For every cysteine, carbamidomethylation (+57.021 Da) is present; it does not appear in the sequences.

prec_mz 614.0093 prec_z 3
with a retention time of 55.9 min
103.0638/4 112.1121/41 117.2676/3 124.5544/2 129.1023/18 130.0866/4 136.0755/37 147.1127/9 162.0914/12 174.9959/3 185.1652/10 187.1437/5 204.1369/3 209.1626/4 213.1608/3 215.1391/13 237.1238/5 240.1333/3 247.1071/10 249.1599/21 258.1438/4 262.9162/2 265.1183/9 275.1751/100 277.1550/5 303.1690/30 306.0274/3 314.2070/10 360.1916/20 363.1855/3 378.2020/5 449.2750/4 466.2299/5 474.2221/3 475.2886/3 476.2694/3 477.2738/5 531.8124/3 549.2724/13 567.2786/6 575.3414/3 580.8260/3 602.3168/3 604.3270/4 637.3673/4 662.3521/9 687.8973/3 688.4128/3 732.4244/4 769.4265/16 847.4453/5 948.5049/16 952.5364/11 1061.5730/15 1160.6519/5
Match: (+26)-YLYTLVITDKEKAEK - 0.85
PTMs: an acetaldehyde adduct on the N-terminus; Precursor error: +1.7 ppm; Matched intensity: 80%; Backbone bonds with an ion: 11 of 14; Protein: Large ribosomal subunit protein eL38 (RPL38, P63173); Protein positions: 41-55; Taxon: Homo sapiens; Precursor neutral mass: 1839.006 Da
Ions assigned: y1-H2O at 129.1023, y1-NH3 at 130.0866, imm. Y at 136.0755, y1 at 147.1127, a1 at 162.0914, internal LV-CO at 185.1652, internal TL-CO at 187.1437, internal LV at 213.1608, internal TL at 215.1391, internal YT-CO at 237.1238, internal YT-H2O at 247.1071, internal LY-CO at 249.1599, y2-H2O at 258.1438, internal YT at 265.1183, a2 at 275.1751, internal LY at 277.1550, b2 at 303.1690, internal TLV at 314.2070, internal LYT-H2O at 360.1916, internal LYT at 378.2020, b3 at 466.2299, y4 at 475.2886, b4-H2O at 549.2724, b4 at 567.2786, y10++ at 580.8260, y5 at 604.3270, y11++ at 637.3673, b5-H2O at 662.3521, y12++ at 687.8973, y6 at 732.4244, y13++ at 769.4265, y7 at 847.4453, y8 at 948.5049, y9 at 1061.5730, y10 at 1160.6519

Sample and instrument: Source organism: Homo sapiens. Sample conditions: run type: fraction series; material: kidney cortex biopsy, pooled; fraction: gel slice 24. Cleavage enzyme: trypsin. What were the spectra measured on? Q Exactive HF.